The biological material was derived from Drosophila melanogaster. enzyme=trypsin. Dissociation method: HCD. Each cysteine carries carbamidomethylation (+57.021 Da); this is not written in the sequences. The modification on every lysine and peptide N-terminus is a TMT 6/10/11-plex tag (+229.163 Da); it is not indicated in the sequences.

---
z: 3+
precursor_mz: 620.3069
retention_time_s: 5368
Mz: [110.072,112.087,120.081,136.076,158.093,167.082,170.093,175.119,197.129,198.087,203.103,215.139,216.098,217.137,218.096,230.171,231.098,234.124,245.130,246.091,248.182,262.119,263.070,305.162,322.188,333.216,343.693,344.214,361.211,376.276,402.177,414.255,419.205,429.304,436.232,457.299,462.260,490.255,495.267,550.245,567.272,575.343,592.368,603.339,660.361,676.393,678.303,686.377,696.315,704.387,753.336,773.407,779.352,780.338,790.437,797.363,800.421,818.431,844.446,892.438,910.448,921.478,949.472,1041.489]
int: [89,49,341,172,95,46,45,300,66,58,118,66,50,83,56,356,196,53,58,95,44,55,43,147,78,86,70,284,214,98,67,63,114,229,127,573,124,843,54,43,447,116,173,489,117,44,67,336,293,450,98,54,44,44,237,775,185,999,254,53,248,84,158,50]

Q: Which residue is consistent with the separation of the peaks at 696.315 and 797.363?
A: Taking the difference yields 101.048, in agreement with threonine (T), residue mass 101.048.

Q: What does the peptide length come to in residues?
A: Its length is 13 residues.

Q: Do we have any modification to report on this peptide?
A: Modifications to report: none.

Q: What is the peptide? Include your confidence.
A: MELTNMLTEMNFR 99%

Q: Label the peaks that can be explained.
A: immonium R-NH3 (112.087) | immonium F (120.081) | y1-NH3+ (158.093) | y1+ (175.119) | int. LT-H2O (197.129) | int. TN-H2O (198.087) | int. TE-CO (203.103) | int. LT (215.139) | int. TN (216.098) | int. NM-CO (218.096) | intact tag (230.171) | int. TE (231.098) | int. NF-CO (234.124) | int. NM (246.091) | int. NF (262.119) | y2-NH3+ (305.162) | y2+ (322.188) | a1+ (333.216) | b1+ (361.211) | y3-NH3+ (419.205) | y3+ (436.232) | a2+ (462.260) | b2+ (490.255) | y4-NH3+ (550.245) | y4+ (567.272) | a3+ (575.343) | b3+ (603.339) | a4+ (676.393) | y5-H2O+ (678.303) | b4-H2O+ (686.377) | y5+ (696.315) | b4+ (704.387) | y6-H2O+ (779.352) | y6-NH3+ (780.338) | a5+ (790.437) | y6+ (797.363) | b5-H2O+ (800.421) | b5+ (818.431) | y7-H2O+ (892.438) | y7+ (910.448) | a6+ (921.478) | b6+ (949.472) | y8+ (1041.489)